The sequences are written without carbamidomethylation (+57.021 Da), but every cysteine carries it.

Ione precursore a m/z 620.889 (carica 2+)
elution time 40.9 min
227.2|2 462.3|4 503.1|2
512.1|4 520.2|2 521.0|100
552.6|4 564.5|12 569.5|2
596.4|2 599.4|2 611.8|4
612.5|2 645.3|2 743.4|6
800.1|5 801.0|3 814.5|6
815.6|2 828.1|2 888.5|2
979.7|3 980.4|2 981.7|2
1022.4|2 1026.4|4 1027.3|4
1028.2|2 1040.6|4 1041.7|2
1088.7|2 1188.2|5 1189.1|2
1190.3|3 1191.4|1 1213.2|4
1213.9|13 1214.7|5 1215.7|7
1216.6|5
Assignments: 462.3 is y4, 596.4 is y5 +K(+6), 743.4 is y6 +F, 814.5 is y7 +A, 1040.6 is y9 +PE, 521.0 is y9++, 564.5 is y10++ +S, 645.3 is b6, 1088.7 is b10, 611.8 is precursor-H2O++, 815.6 is y7 iso1, 1041.7 is y9 iso1
What it could be: {"ISPEAFK(+6)PLVK(+6)": "firm, 99%"}
Modifications: a heavy SILAC label on K7 and a heavy SILAC label on K11 | Molecular formula: C47[13C]12H97N13O15 | Matched intensity: 60% | Bond coverage: 7 of 10 | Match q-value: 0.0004 | From protein: Decorin (Dcn, P28654) | Protein positions: 115-125 | Neutral mass: 1239.763 Da | Residues the ladder does not order: P3-E4, P8-V10

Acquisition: Species: Mus musculus. Experimental condition: treatment: pulsed SILAC heavy lysine diet. Protein digestion was performed with trypsin. The fragmentation method was CID. Low-resolution MS/MS; allow 0.5 m/z on fragment masses.